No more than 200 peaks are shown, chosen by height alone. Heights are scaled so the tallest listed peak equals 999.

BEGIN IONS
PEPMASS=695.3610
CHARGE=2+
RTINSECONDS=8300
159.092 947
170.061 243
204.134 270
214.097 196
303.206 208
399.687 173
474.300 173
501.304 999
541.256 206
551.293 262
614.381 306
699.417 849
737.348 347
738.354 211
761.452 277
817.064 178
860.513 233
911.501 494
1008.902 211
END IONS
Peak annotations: imm(W) 159.092; y2 204.134; y3 303.206; y5 501.304; y6 614.381; y7 761.452; y8 860.513
Likeliest peptide: WNNDVFLPTVGK
Reliability: 99%
Runners-up: none in contention
Elemental formula: C65H96N16O18
Precursor error: -1.0 ppm
Bond coverage: 6 of 11
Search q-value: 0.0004
Source protein: Malate dehydrogenase (mdh, Q1LKG0)
Termini: one end was not made by the enzyme
Order not fixed by the main ion series: W1-D4, P8-T9, G11-K12

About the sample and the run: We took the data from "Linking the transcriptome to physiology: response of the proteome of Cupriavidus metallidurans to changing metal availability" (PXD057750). In terms of species, the sample is from Cupriavidus metallidurans CH34. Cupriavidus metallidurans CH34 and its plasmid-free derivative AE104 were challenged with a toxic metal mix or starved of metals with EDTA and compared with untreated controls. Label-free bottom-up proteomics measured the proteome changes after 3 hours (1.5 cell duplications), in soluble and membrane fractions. Experimental condition: medium: Tris-buffered mineral salt medium with sodium gluconate. Protein cleavage by trypsin. These are HCD spectra acquired on Orbitrap Exploris 480.